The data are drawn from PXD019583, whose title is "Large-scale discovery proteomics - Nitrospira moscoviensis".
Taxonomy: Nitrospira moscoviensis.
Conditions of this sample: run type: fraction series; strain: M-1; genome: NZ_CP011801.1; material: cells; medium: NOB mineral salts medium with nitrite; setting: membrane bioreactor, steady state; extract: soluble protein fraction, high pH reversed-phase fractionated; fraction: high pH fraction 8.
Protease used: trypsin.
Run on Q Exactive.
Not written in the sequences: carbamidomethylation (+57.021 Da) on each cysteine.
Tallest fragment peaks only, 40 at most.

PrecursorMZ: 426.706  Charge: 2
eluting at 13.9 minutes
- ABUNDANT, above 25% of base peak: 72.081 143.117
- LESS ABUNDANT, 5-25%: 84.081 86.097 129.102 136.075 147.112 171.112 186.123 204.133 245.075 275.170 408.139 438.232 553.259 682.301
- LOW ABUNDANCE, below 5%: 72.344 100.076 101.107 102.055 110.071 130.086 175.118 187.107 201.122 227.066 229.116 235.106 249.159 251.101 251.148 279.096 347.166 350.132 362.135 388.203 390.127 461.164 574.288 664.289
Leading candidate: AVEDYAGK
Match confidence: 99%
Elemental formula: C37H57N9O14; Theoretical neutral mass: 851.4025 Da; Explained intensity: 91%; Cleavages seen: 6 of 7; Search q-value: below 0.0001; Species: Nitrospira moscoviensis
Labelled peaks: 72.081: imm. V | 84.081: imm. K-NH3 | 101.107: imm. K | 102.055: imm. E | 129.102: y1-H2O | 130.086: y1-NH3 | 136.075: imm. Y | 143.117: a2 | 147.112: y1 | 171.112: b2 | 186.123: y2-H2O | 187.107: y2-NH3 | 201.122: internal-VE-CO | 204.133: y2 | 227.066: internal-ED-H2O | 229.116: internal-VE | 235.106: internal-YA | 245.075: internal-ED | 251.101: internal-DY-CO | 275.170: y3 | 279.096: internal-DY | 350.132: internal-DYA | 390.127: internal-EDY-H2O | 408.139: internal-EDY | 438.232: y4 | 553.259: y5 | 664.289: y6-H2O | 682.301: y6